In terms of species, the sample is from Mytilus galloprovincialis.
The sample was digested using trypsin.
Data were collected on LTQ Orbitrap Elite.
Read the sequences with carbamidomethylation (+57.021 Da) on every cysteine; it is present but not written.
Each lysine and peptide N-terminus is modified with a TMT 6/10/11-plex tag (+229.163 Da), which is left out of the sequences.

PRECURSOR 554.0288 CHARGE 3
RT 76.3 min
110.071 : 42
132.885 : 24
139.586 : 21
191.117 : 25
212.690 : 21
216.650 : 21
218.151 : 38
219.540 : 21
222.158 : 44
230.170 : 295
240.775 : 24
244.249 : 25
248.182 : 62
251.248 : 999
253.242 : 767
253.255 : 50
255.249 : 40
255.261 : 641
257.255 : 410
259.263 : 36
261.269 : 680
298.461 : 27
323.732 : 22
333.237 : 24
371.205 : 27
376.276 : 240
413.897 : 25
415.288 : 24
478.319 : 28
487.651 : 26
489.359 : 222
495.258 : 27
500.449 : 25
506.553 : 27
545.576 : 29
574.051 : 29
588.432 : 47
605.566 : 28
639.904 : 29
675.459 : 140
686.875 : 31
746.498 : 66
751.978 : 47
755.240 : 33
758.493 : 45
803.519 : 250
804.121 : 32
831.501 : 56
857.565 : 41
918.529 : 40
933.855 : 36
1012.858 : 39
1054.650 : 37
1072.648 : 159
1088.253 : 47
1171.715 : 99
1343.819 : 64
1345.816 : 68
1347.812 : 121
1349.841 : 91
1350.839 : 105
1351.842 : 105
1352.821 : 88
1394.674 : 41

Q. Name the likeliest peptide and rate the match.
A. KGNVGASVIK - confident, 99%

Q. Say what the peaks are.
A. 230.170 is whole tag | 376.276 is y1 | 489.359 is y2 | 588.432 is y3 | 675.459 is y4 | 746.498 is y5 | 758.493 is b3 | 803.519 is y6 | 857.565 is b4 | 1054.650 is b7-H2O | 1072.648 is b7 | 1171.715 is b8

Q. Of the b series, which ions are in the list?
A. b3, b4, b7 and b8.

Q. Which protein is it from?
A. Dynein axonemal intermediate chain 4 (MGAL_10B011448, A0A8B6H5P5), residues 23 to 32.